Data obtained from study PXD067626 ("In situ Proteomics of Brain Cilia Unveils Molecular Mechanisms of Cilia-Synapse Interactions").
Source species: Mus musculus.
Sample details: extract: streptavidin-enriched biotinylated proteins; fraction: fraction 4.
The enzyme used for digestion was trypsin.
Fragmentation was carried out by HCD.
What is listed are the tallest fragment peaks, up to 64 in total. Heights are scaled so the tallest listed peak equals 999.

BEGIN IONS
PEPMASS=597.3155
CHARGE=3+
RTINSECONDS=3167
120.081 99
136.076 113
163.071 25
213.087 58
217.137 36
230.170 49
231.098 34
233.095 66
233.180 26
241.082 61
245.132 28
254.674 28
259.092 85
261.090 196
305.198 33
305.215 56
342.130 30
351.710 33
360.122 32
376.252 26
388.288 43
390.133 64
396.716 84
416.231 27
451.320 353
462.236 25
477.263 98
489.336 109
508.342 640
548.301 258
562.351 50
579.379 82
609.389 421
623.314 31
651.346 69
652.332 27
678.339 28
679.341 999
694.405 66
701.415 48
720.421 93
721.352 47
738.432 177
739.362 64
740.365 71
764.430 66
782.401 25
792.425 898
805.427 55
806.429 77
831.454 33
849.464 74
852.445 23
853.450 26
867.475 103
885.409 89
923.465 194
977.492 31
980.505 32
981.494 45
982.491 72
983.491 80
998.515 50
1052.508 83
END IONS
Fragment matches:
- 451.320: y(1) +K(+304.21)
- 508.342: y(2) +G
- 254.674: y(2)²⁺
- 609.389: y(3) +T
- 305.198: y(3)²⁺
- 738.432: y(4) +E
- 867.475: y(5) +E
- 998.515: y(6) +M
- 477.263: b(2) +(+304.21)-GD
- 548.301: b(3) +A
- 679.341: b(4) +M
- 792.425: b(5) +I
- 923.465: b(6) +M
- 1052.508: b(7) +E
- 720.421: y(4)-H2O
- 849.464: y(5)-H2O
- 980.505: y(6)-H2O
- 981.494: y(6)-NH3
- 651.346: a(4)
- 764.430: a(5)
- 213.087: int ET-H2O
- 217.137: int MI-CO
- 231.098: int ET
- 233.095: int ME-CO
- 241.082: int EE-H2O
- 245.132: int MI
- 259.092: int EE
- 261.090: int ME
- 390.133: int MEE
- 305.215: whole tag
Rank 1: (+304.21)-GDAMIMEETGK(+304.21)
Estimated probability: 99%
PTMs: a TMTpro tag on the N-terminus and a TMTpro tag on K11
Chemical formula: C63[13C]14H130N14[15N]4O25S2
Precursor mass error: -0.0 ppm
Matched intensity: 76%
Backbone bonds with an ion: 9 of 10
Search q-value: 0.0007
Source protein: Proliferation-associated protein 2G4 (Pa2g4, P50580)
Location: 52-62
Protein's organism: Mus musculus
Neutral mass: 1788.925 Da